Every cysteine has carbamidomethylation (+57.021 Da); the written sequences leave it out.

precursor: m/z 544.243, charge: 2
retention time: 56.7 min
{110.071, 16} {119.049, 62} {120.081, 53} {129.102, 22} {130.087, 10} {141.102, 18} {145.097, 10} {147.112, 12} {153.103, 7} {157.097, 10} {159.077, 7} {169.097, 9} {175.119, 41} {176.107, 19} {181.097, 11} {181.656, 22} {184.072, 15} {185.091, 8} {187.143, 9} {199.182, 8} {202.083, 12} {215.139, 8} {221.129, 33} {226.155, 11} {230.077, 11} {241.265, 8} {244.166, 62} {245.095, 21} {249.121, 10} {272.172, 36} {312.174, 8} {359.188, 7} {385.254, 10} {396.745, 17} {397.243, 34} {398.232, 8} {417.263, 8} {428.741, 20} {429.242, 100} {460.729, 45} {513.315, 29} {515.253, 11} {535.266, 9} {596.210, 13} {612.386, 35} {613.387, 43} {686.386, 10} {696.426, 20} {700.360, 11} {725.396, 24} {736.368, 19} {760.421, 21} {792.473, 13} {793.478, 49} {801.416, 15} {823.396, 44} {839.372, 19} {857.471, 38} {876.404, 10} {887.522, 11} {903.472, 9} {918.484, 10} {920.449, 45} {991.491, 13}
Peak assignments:
ion	m/z
imm(F)	120.081
y1-H2O	129.102
y1-NH3	130.087
y1	147.112
a2	221.129
y2-H2O	226.155
y2	244.166
b2	249.121
y3	359.188
y7	839.372
y8-CH4SO	876.404
Top hit: FTFEM(+15.99)GDPK (confidence 95%)
Modifications: oxidation on M5
Matched intensity: 18%
Backbone bonds with an ion: 4 of 8
Stretches of unproven order: F1-T2, F3-G6

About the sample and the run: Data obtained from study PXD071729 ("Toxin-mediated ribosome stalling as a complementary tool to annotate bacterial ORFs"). Source species: Mycobacterium tuberculosis H37Rv. The protease used was trypsin. Source instrument: Orbitrap Eclipse.